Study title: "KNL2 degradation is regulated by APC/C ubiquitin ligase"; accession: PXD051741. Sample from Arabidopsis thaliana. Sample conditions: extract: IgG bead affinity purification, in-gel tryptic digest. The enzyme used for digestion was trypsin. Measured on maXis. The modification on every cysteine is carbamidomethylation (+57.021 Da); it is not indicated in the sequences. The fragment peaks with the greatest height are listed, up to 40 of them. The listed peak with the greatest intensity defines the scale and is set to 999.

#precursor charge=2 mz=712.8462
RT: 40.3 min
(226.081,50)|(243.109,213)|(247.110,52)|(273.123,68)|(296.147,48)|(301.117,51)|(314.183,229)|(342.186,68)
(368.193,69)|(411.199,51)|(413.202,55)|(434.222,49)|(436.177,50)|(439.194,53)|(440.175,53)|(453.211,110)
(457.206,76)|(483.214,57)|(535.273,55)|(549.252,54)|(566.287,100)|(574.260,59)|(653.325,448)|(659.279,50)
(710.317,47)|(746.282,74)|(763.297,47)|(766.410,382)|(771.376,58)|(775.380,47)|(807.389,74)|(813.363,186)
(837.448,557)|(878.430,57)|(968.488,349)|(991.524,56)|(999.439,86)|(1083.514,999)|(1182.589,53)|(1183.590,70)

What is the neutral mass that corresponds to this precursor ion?
Evaluating 2 × (m/z − 1.00728) gives 1423.678 Da.

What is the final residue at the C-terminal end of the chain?
Arginine, i.e. R.

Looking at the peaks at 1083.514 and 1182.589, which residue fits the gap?
The peaks are 99.075 apart, matching valine (V) with residue mass 99.068.

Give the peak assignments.
453.211 is y3 +YDR; 566.287 is y4 +L; 653.325 is y5 +S; 766.410 is y6 +L; 837.448 is y7 +A; 968.488 is y8 +M; 1083.514 is y9 +D; 1182.589 is y10 +V; 243.109 is b3 +AGN; 457.206 is b5 +VD; 659.279 is b7 +MA; 273.123 is y2-NH3; 436.177 is y3-NH3; 226.081 is b3-NH3; 439.194 is b5-H2O; 440.175 is b5-NH3; 1183.590 is y10+i

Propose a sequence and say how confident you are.
1) AGNVDMALSLYDR (0.99)
Probably co-isolated: QYANDNGVDGVWTYDDATK [z=3] - 434.222 is y4; 549.252 is y5; 763.297 is b7; 813.363 is y7; 999.439 is y8